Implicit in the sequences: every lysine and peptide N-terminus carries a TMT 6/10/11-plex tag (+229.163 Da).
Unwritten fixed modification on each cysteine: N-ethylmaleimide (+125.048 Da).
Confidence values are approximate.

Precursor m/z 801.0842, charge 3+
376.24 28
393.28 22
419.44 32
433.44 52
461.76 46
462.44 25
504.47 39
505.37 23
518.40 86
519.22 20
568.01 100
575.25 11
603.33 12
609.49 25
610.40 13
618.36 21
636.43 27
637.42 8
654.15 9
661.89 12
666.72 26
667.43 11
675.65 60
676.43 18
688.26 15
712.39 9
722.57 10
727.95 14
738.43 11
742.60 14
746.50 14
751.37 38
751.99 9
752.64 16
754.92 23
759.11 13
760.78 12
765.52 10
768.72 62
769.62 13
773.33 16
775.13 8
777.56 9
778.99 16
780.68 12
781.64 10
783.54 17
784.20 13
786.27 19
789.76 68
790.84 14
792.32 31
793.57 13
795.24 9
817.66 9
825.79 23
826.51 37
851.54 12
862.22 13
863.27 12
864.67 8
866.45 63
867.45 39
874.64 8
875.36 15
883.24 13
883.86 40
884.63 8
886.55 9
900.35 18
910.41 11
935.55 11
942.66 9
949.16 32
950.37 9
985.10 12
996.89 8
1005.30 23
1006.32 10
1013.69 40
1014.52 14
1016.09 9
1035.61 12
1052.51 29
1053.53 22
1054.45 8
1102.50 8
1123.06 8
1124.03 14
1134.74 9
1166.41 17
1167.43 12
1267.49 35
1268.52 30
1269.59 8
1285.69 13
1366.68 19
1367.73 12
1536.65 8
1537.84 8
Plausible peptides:
* YPIE[Dehydrated]HGIITNWDDMEK 0.85
Chemical formula: C104[13C]8H167N23[15N]2O31S
Theoretical neutral mass: 2400.2190 Da
Mass error: +4.9 ppm
Matched intensity: 40%
Measured neutral mass: 2400.231 Da
Peak assignments: 376.24 y1+, 505.37 y2+, 636.43 y3+, 751.37 y4+, 866.45 y5+, 1052.51 y6+, 1166.41 y7+, 1267.49 y8+, 393.28 b1+, 603.33 b3+, 851.54 b5+, 1134.74 b8+, 568.01 b8++, 675.65 b10++, 768.72 b11++, 883.86 b13++, 949.16 b14++, 1013.69 b15++, 609.49 b9-H2O++, 874.64 b13-H2O++, 618.36 b9++ or y3-H2O+, 795.24 precursor-H2O+++, 637.42 y3+ isotope, 867.45 y5+ isotope, 1053.53 y6+ isotope, 1167.43 y7+ isotope, 1268.52 y8+ isotope

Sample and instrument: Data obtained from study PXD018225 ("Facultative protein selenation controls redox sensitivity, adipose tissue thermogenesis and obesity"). Derived from Mus musculus. For digestion, trypsin was used. Instrument used: LTQ Orbitrap Velos. Fragmentation used: CID. Fragment tolerance: 0.5 m/z.